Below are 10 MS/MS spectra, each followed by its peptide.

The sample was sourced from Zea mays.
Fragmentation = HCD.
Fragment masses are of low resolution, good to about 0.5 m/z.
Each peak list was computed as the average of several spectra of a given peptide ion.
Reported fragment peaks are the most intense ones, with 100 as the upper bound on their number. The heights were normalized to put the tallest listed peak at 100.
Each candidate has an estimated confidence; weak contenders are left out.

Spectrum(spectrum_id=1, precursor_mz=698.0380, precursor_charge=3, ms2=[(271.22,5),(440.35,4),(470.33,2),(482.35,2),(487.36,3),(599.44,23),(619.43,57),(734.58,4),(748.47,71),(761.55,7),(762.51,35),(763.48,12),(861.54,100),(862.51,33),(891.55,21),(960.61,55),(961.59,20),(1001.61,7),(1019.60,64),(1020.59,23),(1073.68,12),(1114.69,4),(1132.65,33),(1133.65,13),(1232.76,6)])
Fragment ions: 619.43 y5, 748.47 y6, 861.54 y7, 960.61 y8, 1073.68 y9, 599.44 b5, 762.51 b6, 891.55 b7, 1019.60 b8, 1132.65 b9, 271.22 y2-NH3, 470.33 y4-H2O, 1001.61 b8-H2O, 1114.69 b9-H2O, 734.58 a6, 763.48 b6 iso1, 862.51 y7 iso1, 961.59 y8 iso1, 1020.59 b8 iso1, 1133.65 b9 iso1
Best hit: KLEDLYEQIVLEMAELR, 99%
Calculated monoisotopic mass: 2091.0922 Da | Intensity explained: 96% | Backbone bonds with an ion: 8 of 16 | Order not fixed by the main ion series: K1-L5, M13-R17

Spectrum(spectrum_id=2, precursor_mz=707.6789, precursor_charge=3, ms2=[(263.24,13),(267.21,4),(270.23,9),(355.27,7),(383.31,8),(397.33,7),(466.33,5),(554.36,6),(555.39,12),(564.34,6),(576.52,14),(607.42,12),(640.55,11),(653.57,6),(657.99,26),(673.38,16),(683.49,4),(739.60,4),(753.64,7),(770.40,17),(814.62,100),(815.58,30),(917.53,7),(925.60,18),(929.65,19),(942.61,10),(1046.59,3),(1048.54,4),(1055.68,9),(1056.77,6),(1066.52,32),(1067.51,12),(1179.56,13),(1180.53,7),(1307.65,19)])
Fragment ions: 814.62 y8, 942.61 y9, 1055.68 y10, 263.24 b2, 564.34 b4, 1066.52 b8, 1179.56 b9, 1307.65 b10, 753.64 b12++, 925.60 y9-NH3, 683.49 b5-H2O, 1048.54 b8-H2O, 673.38 a5, 770.40 a6 or y14-H2O++, 815.58 y8 iso1, 1056.77 y10 iso1, 1067.51 b8 iso1, 1180.53 b9 iso1
Best hit: FDWDHPMHLQPTSPTAIK, 90%
Calculated monoisotopic mass: 2120.0149 Da | Intensity explained: 67% | Backbone bonds with an ion: 6 of 17 | Order not fixed by the main ion series: F1-D2, W3-D4, H5-H8, P11-T12, S13-K18

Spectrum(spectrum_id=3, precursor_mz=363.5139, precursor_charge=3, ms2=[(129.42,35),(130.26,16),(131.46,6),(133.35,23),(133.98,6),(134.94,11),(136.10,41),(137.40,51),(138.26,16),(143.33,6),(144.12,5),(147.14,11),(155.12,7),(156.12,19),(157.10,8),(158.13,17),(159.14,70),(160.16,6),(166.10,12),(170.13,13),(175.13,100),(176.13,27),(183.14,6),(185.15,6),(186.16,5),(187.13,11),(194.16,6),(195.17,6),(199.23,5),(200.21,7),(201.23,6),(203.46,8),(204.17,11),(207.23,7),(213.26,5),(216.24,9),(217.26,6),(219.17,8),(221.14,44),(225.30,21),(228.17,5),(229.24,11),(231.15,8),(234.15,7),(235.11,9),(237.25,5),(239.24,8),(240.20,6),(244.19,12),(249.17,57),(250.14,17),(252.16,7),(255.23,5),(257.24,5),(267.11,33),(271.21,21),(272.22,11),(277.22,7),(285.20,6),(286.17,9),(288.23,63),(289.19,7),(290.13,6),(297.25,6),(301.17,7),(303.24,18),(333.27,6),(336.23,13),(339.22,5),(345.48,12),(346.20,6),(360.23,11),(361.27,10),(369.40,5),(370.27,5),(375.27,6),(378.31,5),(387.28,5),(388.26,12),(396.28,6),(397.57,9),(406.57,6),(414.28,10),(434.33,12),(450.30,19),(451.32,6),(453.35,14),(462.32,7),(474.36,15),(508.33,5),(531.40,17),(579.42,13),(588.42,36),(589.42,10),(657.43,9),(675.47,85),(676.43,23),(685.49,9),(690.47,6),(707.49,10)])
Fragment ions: 175.13 y1, 288.23 y2, 474.36 y3, 531.40 y4, 588.42 y5, 675.47 y6, 277.22 b2, 414.28 b3, 158.13 y1-NH3, 396.28 b3-H2O, 249.17 a2, 159.14 immonium W, 589.42 y5 iso1, 676.43 y6 iso1
Best hit: FEHSGGWIR, 99%
Calculated monoisotopic mass: 1087.5199 Da | Intensity explained: 35% | Backbone bonds with an ion: 7 of 8 | Order not fixed by the main ion series: F1-E2

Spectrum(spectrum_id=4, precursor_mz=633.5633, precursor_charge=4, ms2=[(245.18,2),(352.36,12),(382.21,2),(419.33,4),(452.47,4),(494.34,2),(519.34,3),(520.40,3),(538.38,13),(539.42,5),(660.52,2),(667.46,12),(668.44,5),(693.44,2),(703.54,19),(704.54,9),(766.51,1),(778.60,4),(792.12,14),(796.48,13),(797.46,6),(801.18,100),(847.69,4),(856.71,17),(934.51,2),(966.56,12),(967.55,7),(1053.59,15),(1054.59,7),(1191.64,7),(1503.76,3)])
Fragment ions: 538.38 y4, 667.46 y5, 796.48 y6, 966.56 y8, 1053.59 y9, 1503.76 y13, 801.18 y14++, 703.54 b6, 352.36 b6++, 245.18 y2-NH3, 520.40 y4-H2O, 792.12 y14-H2O++, 856.71 y15-H2O++, 539.42 y4 iso1, 668.44 y5 iso1, 704.54 b6 iso1, 797.46 y6 iso1, 967.55 y8 iso1, 1054.59 y9 iso1
Best hit: FHHLPAVEPPTDHSGIEEYISR, 90%
Calculated monoisotopic mass: 2530.2241 Da | Intensity explained: 88% | Backbone bonds with an ion: 8 of 21 | Order not fixed by the main ion series: F1-A6, V7-E8, P10-H13, G15-I16, Y19-R22

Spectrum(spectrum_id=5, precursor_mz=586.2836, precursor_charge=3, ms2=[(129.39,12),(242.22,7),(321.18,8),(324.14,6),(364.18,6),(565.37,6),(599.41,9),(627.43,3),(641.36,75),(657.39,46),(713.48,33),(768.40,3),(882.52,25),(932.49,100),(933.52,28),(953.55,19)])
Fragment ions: 657.39 y5, 932.49 y8, 324.14 b3, 641.36 b6, 321.18 b6++, 882.52 b9, 953.55 b10, 933.52 y8 iso1
Best hit: HEGFLGALGAFMSYEK, 90%
Calculated monoisotopic mass: 1755.8290 Da | Intensity explained: 80% | Backbone bonds with an ion: 6 of 15 | Order not fixed by the main ion series: H1-G3, F4-G6, A7-L8, M12-K16

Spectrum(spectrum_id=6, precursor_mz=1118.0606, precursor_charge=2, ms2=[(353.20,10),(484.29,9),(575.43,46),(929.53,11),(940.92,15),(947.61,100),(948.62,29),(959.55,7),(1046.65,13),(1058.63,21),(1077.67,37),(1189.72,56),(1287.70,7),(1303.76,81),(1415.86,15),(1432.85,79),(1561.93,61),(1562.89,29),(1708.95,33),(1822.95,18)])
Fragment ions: 575.43 y5, 947.61 y9, 1189.72 y11, 1303.76 y12, 1432.85 y13, 1561.93 y14, 1708.95 y15, 1822.95 y16, 1046.65 b9, 929.53 y9-H2O, 1058.63 y10-H2O, 1415.86 y13-NH3, 948.62 y9 iso1, 1562.89 y14 iso1
Best hit: IVAENFEENLEITGTSLEAR, 90%
Calculated monoisotopic mass: 2234.1067 Da | Intensity explained: 87% | Backbone bonds with an ion: 8 of 19 | Order not fixed by the main ion series: I1-E4, L10-E11, I12-T15, S16-R20

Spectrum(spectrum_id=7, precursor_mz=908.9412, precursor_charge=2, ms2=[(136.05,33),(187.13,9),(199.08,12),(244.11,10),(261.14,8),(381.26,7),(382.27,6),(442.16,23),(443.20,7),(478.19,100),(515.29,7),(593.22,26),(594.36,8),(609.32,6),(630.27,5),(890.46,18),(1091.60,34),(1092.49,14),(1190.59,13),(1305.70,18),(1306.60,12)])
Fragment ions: 381.26 y3, 478.19 y4, 593.22 y5, 890.46 y8, 1091.60 y10, 1190.59 y11, 1305.70 y12, 609.32 b5-H2O, 136.05 immonium Y, 594.36 y5 iso1, 1092.49 y10 iso1, 1306.60 y12 iso1
Best hit: GQYYDVSNVVVDPYAK, 90%
Calculated monoisotopic mass: 1815.8679 Da | Intensity explained: 77% | Backbone bonds with an ion: 7 of 15 | Order not fixed by the main ion series: G1-Y4, S7-N8, Y14-K16

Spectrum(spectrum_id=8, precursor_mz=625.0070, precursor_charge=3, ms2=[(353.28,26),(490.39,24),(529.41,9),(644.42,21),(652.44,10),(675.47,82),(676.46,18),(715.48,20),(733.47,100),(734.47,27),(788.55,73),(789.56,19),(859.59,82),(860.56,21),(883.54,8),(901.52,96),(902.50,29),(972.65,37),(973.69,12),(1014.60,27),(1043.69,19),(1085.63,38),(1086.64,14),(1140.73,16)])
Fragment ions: 490.39 y4, 675.47 y6, 788.55 y7, 859.59 y8, 972.65 y9, 1043.69 y10, 1140.73 y11, 733.47 b7, 901.52 b9, 1014.60 b10, 1085.63 b11, 644.42 b6-H2O, 715.48 b7-H2O, 883.54 b9-H2O, 676.46 y6 iso1, 734.47 b7 iso1, 789.56 y7 iso1, 860.56 y8 iso1, 902.50 b9 iso1, 973.69 y9 iso1, 1086.64 b11 iso1
Best hit: KYAPDSAPALAINATIEK, 90%
Calculated monoisotopic mass: 1871.9993 Da | Intensity explained: 95% | Backbone bonds with an ion: 7 of 17 | Order not fixed by the main ion series: K1-A7, N13-A14, T15-K18

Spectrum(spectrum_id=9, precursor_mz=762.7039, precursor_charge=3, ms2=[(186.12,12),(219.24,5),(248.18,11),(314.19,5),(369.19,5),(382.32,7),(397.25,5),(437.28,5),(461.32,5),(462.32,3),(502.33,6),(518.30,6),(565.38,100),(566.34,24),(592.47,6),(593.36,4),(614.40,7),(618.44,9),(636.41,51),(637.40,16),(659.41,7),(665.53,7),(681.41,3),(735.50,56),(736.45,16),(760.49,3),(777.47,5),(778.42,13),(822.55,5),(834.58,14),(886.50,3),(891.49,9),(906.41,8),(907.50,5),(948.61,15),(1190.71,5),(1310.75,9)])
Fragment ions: 248.18 y2, 565.38 y5, 636.41 y6, 735.50 y7, 834.58 y8, 948.61 y9, 1190.71 y13, 681.41 y15++, 461.32 b4, 518.30 b5, 618.44 y6-H2O, 614.40 b6-NH3, 777.47 b7-NH3, 566.34 y5 iso1, 637.40 y6 iso1, 736.45 y7 iso1
Best hit: GFQQGLYMGNGGGANVVAPGYTK, 90%
Calculated monoisotopic mass: 2285.0899 Da | Intensity explained: 73% | Backbone bonds with an ion: 10 of 22 | Order not fixed by the main ion series: G1-Q4, L6-M8, G9-N10, G11-A14, P19-Y21, T22-K23

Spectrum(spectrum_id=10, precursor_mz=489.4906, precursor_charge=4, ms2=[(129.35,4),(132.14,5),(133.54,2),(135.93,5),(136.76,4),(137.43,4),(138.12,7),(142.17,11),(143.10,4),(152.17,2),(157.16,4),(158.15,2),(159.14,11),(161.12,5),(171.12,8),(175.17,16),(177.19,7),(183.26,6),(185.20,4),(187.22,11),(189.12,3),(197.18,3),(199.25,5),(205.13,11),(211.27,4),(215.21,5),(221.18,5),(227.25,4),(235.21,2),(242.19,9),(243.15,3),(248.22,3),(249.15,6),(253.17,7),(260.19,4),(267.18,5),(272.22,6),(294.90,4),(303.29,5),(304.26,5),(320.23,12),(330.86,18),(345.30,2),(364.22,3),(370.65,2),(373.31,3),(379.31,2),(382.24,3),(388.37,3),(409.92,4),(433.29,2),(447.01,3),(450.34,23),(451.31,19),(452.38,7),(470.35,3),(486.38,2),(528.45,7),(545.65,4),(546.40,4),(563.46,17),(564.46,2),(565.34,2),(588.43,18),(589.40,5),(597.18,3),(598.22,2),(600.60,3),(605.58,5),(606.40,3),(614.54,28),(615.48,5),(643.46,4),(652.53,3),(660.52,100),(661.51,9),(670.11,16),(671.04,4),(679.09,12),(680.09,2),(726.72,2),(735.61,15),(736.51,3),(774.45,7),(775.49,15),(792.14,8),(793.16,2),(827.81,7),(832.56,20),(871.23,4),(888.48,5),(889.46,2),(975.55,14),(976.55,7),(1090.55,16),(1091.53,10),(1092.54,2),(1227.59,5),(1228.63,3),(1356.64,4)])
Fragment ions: 175.17 y1, 304.26 y2, 451.31 y3, 588.43 y4, 774.45 y5, 888.48 y6, 975.55 y7, 1090.55 y8, 1227.59 y9, 614.54 y9++, 1356.64 y10, 679.09 y10++, 735.61 y11++, 792.14 y12++, 215.21 b2, 373.31 b4, 486.38 b5, 157.16 y1-H2O, 197.18 b2-H2O, 187.22 a2, 159.14 immonium W, 452.38 y3 iso1, 589.40 y4 iso1, 889.46 y6 iso1, 976.55 y7 iso1, 1091.53 y8 iso1, 1228.63 y9 iso1
Best hit: ITSALIEHDSNWHFER, 99%
Calculated monoisotopic mass: 1953.9333 Da | Intensity explained: 33% | Backbone bonds with an ion: 13 of 15 | Order not fixed by the main ion series: I1-T2, S3-A4